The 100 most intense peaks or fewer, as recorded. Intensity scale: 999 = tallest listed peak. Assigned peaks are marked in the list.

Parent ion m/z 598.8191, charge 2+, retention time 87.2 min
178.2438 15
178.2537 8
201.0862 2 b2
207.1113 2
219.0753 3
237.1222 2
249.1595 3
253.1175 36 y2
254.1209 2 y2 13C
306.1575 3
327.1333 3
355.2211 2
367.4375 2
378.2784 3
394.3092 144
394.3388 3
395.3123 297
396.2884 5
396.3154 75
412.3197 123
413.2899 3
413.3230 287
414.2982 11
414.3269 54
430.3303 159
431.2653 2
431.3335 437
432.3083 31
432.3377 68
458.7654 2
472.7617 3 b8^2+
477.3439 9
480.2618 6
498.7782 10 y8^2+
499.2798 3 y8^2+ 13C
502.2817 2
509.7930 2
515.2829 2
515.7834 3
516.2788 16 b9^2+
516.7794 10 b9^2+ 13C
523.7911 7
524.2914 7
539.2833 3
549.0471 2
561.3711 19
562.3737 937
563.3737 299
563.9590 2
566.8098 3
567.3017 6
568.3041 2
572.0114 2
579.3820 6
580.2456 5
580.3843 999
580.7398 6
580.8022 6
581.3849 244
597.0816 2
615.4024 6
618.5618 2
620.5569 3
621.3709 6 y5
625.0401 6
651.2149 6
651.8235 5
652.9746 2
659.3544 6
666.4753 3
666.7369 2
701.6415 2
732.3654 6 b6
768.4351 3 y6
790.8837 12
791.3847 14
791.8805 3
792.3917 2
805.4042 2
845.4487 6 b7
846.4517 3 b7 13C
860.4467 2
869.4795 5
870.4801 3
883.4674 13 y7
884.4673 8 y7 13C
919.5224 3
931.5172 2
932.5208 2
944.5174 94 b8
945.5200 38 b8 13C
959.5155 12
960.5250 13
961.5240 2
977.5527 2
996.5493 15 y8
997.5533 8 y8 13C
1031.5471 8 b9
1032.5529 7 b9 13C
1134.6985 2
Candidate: AEIDFRLVSF
Chance of being right: 0.90
Modifications: none
Chemical formula: C56H85N13O16
Monoisotopic mass: 1195.6237 Da
Precursor error: -0.1 ppm
Intensity explained: 6%
Bond coverage: 8 of 9
Source protein: Huntingtin (HTT, P42858)
Protein positions: 873-882
Neutral mass: 1195.624 Da
Residues the ladder does not order: A1-E2

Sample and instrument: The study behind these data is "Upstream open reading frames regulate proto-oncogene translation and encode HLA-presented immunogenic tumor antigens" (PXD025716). Sample origin: Homo sapiens. Conditions of this sample: material: CD34-enriched hematopoietic progenitor cells from mobilized blood; clinical group: benign (no hematological malignancy); extract: HLA class I peptides (W6/32 immunoaffinity); method: nano-LC-MS/MS, Orbitrap Fusion Lumos, CID, positive. No enzymatic digestion preceded the measurement of these peptides. MS/MS fragmentation: CID.